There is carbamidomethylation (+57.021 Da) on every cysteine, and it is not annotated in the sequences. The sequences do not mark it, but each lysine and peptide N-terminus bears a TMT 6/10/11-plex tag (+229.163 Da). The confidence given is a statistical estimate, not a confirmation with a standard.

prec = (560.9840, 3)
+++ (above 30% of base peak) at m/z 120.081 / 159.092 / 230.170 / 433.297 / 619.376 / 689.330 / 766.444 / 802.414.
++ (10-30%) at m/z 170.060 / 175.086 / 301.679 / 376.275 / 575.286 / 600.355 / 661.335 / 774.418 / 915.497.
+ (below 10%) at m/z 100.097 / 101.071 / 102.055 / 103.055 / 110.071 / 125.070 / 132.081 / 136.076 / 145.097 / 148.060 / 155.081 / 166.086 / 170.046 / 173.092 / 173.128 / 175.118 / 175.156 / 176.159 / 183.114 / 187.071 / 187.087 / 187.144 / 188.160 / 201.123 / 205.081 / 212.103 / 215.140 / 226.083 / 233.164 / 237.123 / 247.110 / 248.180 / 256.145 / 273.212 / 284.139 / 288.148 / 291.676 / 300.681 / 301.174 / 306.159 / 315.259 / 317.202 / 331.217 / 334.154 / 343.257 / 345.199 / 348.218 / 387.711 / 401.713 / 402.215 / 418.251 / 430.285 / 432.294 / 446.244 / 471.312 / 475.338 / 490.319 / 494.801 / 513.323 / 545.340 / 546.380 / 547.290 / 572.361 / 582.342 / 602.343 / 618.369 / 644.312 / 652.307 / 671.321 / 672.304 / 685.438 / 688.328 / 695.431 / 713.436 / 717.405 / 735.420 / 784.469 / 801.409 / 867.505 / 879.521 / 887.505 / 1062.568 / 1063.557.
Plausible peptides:
* DTENILFWGK (0.99)
Modified residues: only the fixed ones
Monoisotopic mass: 1679.9289 Da
Precursor mass error: +0.8 ppm
Explained intensity: 74%
Source protein: Serpin family A member 3 (SERPINA3, A0A8P0NIS8)
Location: 408-417
Species: Canis lupus
Precursor neutral mass: 1679.930 Da
Fragment annotation:
376.28	y(1)
433.30	y(2)
619.38	y(3)
766.44	y(4)
879.52	y(5)
345.20	b(1)
446.24	b(2)
575.29	b(3)
689.33	b(4)
802.41	b(5)
915.50	b(6)
1062.57	b(7)
602.34	y(3)-NH3
301.68	y(3)-NH3^2
671.32	b(4)-H2O
672.30	b(4)-NH3
317.20	a(1)
418.25	a(2)
547.29	a(3)
661.34	a(4)
774.42	a(5)
887.51	a(6)
306.16	int(FW-CO)
334.15	int(FW)
102.06	imm E
120.08	imm F
159.09	imm W
230.17	intact tag

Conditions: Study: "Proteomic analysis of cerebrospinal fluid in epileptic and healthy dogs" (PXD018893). The sample derives from Canis lupus familiaris. The digest was prepared with trypsin. The spectra were recorded on Q Exactive Plus.